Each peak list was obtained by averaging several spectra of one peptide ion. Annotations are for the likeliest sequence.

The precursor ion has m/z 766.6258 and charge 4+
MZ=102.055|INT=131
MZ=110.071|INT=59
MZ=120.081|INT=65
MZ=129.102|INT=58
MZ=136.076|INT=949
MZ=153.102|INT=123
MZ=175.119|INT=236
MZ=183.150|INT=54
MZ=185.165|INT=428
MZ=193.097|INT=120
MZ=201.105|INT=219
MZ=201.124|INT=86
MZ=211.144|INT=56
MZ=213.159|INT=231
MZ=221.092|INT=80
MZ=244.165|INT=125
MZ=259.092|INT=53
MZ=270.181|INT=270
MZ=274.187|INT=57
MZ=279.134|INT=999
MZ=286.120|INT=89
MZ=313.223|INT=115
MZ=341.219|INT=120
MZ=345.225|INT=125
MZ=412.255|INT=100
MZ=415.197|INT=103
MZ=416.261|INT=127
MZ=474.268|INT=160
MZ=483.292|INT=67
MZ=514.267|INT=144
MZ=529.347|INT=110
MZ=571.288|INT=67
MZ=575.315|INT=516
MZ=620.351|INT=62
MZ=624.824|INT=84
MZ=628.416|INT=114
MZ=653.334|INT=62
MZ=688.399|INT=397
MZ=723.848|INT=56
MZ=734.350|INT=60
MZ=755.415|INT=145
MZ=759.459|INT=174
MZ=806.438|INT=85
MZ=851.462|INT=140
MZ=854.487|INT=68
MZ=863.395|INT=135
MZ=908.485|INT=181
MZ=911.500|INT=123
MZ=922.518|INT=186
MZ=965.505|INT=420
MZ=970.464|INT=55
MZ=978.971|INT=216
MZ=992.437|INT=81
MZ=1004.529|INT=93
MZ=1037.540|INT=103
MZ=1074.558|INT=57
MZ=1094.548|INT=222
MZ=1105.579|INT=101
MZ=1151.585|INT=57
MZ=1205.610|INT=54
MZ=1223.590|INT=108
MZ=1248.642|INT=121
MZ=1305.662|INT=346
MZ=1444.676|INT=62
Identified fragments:
244.165: y2 +PK
412.255: y4 +PA
483.292: y5 +A
620.351: y6 +H
806.438: y7 +W
1105.579: y10 +ADL
129.102: y1-H2O
102.055: E immonium
110.071: H immonium
136.076: Y immonium
Top candidate: E(pyro)EYPQSAAIDLRC(cam)VNMVADLWHAPAPK - 0.60

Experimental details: Source species: Escherichia coli. Fragmentation type: HCD.